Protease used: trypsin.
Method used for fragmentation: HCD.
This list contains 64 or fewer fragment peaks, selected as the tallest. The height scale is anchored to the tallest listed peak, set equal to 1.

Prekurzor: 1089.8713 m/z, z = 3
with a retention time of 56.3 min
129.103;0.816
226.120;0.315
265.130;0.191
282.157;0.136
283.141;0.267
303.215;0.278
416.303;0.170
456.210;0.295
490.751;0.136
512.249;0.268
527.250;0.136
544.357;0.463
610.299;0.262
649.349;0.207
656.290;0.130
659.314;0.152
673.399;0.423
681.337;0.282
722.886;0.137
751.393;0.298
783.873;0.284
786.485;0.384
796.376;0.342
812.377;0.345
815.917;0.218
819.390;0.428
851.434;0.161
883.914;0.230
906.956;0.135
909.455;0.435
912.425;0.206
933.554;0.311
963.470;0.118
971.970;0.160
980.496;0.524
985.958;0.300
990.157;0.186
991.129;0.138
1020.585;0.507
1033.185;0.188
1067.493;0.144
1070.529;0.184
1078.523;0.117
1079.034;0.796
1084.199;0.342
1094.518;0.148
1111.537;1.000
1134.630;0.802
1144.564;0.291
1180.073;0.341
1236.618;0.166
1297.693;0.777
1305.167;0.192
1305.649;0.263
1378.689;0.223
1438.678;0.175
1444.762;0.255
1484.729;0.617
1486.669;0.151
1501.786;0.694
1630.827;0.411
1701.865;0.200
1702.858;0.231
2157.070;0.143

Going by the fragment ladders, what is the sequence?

Given a precursor m/z of 1089.8713 and a charge of 3+, the neutral mass equals 3266.592 Da.

y series read C-terminus first; origin at water plus a proton (19.018):
y2 303.215: +284.197 = perhaps K + R (order unknown)
y3 416.303: +113.088 = L/I
y4 544.357: +128.054 = Q
y5 673.399: +129.042 = E
y6 786.485: +113.086 = L/I
y7 933.554: +147.069 = F
y8 1020.585: +87.031 = S
y9 1134.630: +114.045 = N
y10 1297.693: +163.063 = Y
y11 1444.762: +147.069 = F
y12 1501.786: +57.024 = G
y13 1630.827: +129.041 = E
y14 1701.865: +71.038 = A
y 2157.070: +455.205 = an open gap
Step from the last y ion to MH+: 1110.53 = an open gap

b series, read from the N-terminus, beginning at a proton (1.007):
b 512.249: +511.242 = an open gap
b 659.314: +147.065 = F
b 796.376: +137.062 = H
b 909.455: +113.079 = L/I
b 980.496: +71.041 = A
b 1111.537: +131.041 = M
b 1438.678: +327.141 = an open gap

b 1438.678 plus y 1701.865 differs from the neutral mass plus two protons by 128.06 = Q

Together the steps give (511.242 Da)FHLAM(327.141 Da)QAEGFYNSFLEQL(284.197 Da), with each open stretch written as its mass. L stands for leucine or isoleucine, which have the same mass.

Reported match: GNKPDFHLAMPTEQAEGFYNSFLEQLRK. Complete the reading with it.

GNKPD accounts for the 511.242 gap (calc. 511.239).
PTE accounts for the 327.141 gap (calc. 327.143).
RK accounts for the 284.197 gap (calc. 284.196).
Whole peptide: calculated 3266.582 Da, measured 3266.592.

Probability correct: 99%
Ion assignments:
b10: 1111.537
y1-H2O: 129.103
y9: 1134.630
y18²⁺: 1079.034
y10: 1297.693
y12: 1501.786
y25²⁺: 1484.729
b9: 980.496
y8: 1020.585
y4: 544.357
b8: 909.455
b15²⁺: 819.390
y5: 673.399
y13: 1630.827
y6: 786.485
b7: 796.376
parent-NH3³⁺: 1084.199
y20²⁺: 1180.073
y7: 933.554
b18²⁺: 985.958
y12²⁺: 751.393
PTEQ internal: 456.210
y19²⁺: 1144.564
b14²⁺: 783.873
PDFHLA internal: 681.337
y2: 303.215
b5: 512.249
b3-NH3: 283.141
PDFHL internal: 610.299
y11: 1444.762
y14 13C: 1702.858
b16²⁺: 883.914
y23²⁺: 1378.689
y13²⁺: 815.917
y10²⁺: 649.349
b17²⁺: 912.425
y14: 1701.865
y18-NH3²⁺: 1070.529
b13: 1438.678
y3: 416.303
y21²⁺: 1236.618
y14²⁺: 851.434
b6: 659.314
b10-NH3: 1094.518
b19²⁺: 1067.493
y18: 2157.070
y11²⁺: 722.886
b3-H2O: 282.157
PTEQA internal: 527.250
b9²⁺: 490.751
y15-NH3²⁺: 906.956
PTEQAE internal: 656.290
b9-NH3: 963.470